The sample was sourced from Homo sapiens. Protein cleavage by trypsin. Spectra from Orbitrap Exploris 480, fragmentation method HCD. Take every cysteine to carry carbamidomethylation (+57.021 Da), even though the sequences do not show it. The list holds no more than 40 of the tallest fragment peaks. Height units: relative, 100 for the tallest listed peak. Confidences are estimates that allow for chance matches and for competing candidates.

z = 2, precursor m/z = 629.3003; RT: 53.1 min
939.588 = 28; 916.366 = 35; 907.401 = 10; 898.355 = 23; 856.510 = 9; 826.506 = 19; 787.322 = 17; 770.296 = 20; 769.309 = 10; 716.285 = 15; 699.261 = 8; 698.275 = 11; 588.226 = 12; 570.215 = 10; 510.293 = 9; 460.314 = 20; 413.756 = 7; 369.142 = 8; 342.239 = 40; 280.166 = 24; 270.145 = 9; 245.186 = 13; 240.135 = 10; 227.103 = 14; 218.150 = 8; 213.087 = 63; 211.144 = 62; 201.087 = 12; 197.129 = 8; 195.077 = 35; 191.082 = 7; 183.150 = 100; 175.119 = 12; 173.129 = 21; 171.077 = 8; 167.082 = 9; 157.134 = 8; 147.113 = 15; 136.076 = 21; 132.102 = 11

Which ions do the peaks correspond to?
ion	m/z
y1 +I	132.102
y2 +I	245.186
y3 +P	342.239
b6	588.226
b7 +Q	716.285
b8 +A	787.322
b9 +E	916.366
b4-NH3	369.142
b6-H2O	570.215
b7-H2O	698.275
b7-NH3	699.261
b8-H2O	769.309
b8-NH3	770.296
b9-H2O	898.355

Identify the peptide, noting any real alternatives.
QGAESDQAEPII
ID confidence: 99%

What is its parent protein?
Mitochondrial antiviral-signaling protein (MAVS, Q7Z434), residues 271 to 282.

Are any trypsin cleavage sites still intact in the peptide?
No missed cleavages.

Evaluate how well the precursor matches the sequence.
-1.9 ppm, based on a calculated m/z of 629.3015.

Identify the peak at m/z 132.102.
Assignment for m/z 132.102: y1, i.e. the last residue (I), charge 1+.